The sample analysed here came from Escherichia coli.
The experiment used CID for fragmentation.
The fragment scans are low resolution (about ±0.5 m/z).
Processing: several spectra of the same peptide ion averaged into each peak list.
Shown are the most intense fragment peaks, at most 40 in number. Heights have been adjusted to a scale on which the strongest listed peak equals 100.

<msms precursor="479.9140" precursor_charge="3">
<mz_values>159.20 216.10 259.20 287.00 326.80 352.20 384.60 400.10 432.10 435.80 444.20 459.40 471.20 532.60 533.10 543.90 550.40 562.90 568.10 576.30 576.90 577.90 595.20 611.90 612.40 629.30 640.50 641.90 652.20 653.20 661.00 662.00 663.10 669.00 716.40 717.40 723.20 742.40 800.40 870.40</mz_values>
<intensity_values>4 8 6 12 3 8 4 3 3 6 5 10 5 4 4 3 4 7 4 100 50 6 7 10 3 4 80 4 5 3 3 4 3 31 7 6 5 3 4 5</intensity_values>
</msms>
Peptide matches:
1) TGGAPALFAYHPHV (99%)
PTMs: none | Calculated mass: 1436.7201 Da | Protein: D-cysteine desulfhydrase (dcyD, P76316) | Position in protein: 315-328 | Residues the ladder does not order: P5-L7, A9-H11, P12-H13
Fragment ions:
y10(2+) 576.30
y12(2+) 640.50
y13(2+) 669.00
b4 287.00
y11(2+) 611.90
b3 216.10
y3 352.20
y7(2+) 435.80
y4-H2O 471.20
y6 723.20
y7 870.40
b2 159.20
b11(2+) 543.90
b13(2+) 661.00